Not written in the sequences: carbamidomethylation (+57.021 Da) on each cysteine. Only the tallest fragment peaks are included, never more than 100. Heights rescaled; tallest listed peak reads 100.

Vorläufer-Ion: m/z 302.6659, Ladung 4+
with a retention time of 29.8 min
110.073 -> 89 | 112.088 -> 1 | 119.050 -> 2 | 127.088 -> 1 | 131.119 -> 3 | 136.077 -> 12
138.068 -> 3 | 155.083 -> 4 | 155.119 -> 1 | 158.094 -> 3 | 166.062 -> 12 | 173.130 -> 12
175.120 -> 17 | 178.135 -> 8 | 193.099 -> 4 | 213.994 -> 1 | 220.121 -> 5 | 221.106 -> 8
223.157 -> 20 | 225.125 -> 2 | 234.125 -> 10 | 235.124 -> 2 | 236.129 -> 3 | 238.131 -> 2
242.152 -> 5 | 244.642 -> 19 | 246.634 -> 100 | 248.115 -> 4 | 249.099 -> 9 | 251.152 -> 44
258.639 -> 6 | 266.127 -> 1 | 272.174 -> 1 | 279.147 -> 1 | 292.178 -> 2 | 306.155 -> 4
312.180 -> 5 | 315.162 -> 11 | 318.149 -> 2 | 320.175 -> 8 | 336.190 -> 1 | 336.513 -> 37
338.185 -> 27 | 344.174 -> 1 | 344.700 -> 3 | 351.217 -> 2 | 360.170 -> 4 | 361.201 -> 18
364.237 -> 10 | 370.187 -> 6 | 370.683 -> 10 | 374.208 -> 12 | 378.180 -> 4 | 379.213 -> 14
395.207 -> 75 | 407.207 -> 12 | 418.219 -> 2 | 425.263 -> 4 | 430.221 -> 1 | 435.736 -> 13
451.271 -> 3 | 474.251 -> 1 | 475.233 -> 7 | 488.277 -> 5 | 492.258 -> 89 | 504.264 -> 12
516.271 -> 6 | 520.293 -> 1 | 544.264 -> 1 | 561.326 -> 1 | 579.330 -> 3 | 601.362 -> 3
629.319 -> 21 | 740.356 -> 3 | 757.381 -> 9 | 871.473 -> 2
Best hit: SLHIQHPGYR (prob. 0.99)
Modifications: none
Theoretical neutral mass: 1206.6258 Da
Error: +7.2 ppm
Matched intensity: 79%
Bond coverage: 9 of 9
Residues the ladder does not order: none
Assigned peaks: y4²⁺ (246.634) | imm H (110.073) | y4 (492.258) | y3 (395.207) | int(LH) (251.152) | y8³⁺ (336.513) | b3 (338.185) | y5 (629.319) | int(LH-CO) (223.157) | y1 (175.120) | int(HIQ) (379.213) | b8²⁺ (435.736) | y9³⁺ (374.208) | a2 (173.130) | imm Y (136.077) | y8²⁺ (504.264) | y5²⁺ (315.162) | int(LHI) (364.237) | y6-NH3²⁺ (370.683) | y6 (757.381) | b3-H2O (320.175) | y4-NH3 (475.233) | int(HIQH) (516.271) | int(IQ) (242.152) | y3-NH3 (378.180) | int(PG) (155.083) | y1-NH3 (158.094) | b4 (451.271) | b5 (579.330) | y6-NH3 (740.356) | int(PGY) (318.149) | int(QH-CO) (238.131) | imm R-NH3 (112.088) | int(QH) (266.127) | y4-H2O (474.251) | int(PG-CO) (127.088)

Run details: The sample is from Homo sapiens. The protease used was trypsin. Fragmented using HCD.